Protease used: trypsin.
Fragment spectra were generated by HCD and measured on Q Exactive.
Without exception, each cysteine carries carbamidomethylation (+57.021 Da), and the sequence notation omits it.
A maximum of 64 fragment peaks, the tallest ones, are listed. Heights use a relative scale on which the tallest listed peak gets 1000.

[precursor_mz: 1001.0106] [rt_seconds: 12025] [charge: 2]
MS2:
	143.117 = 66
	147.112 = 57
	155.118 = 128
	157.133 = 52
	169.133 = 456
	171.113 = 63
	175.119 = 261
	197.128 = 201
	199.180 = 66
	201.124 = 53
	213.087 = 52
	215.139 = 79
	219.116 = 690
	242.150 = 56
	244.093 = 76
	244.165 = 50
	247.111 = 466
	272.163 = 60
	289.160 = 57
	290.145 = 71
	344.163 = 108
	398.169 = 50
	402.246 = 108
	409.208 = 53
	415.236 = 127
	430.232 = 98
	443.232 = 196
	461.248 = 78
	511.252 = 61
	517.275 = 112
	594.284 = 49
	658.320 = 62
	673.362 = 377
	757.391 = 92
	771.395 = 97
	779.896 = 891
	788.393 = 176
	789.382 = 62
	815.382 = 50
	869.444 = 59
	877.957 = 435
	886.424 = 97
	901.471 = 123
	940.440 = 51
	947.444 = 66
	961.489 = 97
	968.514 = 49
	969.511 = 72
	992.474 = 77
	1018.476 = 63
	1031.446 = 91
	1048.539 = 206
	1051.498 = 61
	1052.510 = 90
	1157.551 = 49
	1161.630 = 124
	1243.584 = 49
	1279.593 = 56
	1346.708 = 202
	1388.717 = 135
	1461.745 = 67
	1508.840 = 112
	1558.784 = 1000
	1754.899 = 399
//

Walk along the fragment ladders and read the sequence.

Neutral mass 2000.007 Da (precursor m/z 1001.0106, 2+).

Starting from water plus a proton (19.018), the y series reads from the C-terminus:
y1 175.119: +156.101 = R
y2 289.160: +114.041 = N
y3 402.246: +113.086 = L/I
y4 517.275: +115.029 = D
y(n) 673.362: +156.087 = tentatively R, or G + V, order unknown
y(n) 788.393: +115.031 = D
y(n) 901.471: +113.078 = L/I
y(n) 1048.539: +147.068 = F
y(n) 1161.630: +113.091 = L/I
y(n) 1346.708: +185.078 = tentatively A + N, or G + Q, order unknown
y(n) 1461.745: +115.037 = D
y(n) 1558.784: +97.039 = P
y(n) 1754.899: +196.115 = tentatively P + V, order unknown
Beyond the last y ion, up to the whole peptide (MH+): 246.11 = tentatively M(+15.99) + V, order unknown

b ions in order from the N-terminus, measured from a proton (1.007):
b2 247.111: +246.104 = tentatively M(+15.99) + V, order unknown
b3 344.163: +97.052 = P
b4 443.232: +99.069 = V

What the steps support is <gap 246.104>PVPD<gap 185.078>LFLD<gap 156.087>DLNR; they leave the rest open. Read L as L or I.

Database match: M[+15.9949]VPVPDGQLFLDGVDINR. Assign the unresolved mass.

The gap of 246.104 is M[+15.9949]V, calculated 246.104.
The gap of 185.078 is GQ, calculated 185.080.
The gap of 156.087 is GV, calculated 156.090.
Whole peptide: calculated 2000.004 Da, measured 2000.007.

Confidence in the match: 0.99
Fragment matches: y14 at 1558.784, y14(2+) at 779.896, a2 at 219.116, b2 at 247.111, VP-CO internal at 169.133, y16(2+) at 877.957, y16 at 1754.899, y6 at 673.362, y1 at 175.119, y9 at 1048.539, y12 at 1346.708, VP internal at 197.128, b4 at 443.232, y7 at 788.393, a4 at 415.236, y10 at 1161.630, y8 at 901.471, y4 at 517.275, b3 at 344.163, y3 at 402.246, y13 at 1461.745, PDGQLF internal at 658.320, PDGQL internal at 511.252, y16-NH3(2+) at 869.444, y2 at 289.160, QL internal at 242.150, PVPD internal at 409.208, PD internal at 213.087, PDGQ internal at 398.169, PVPDGQ internal at 594.284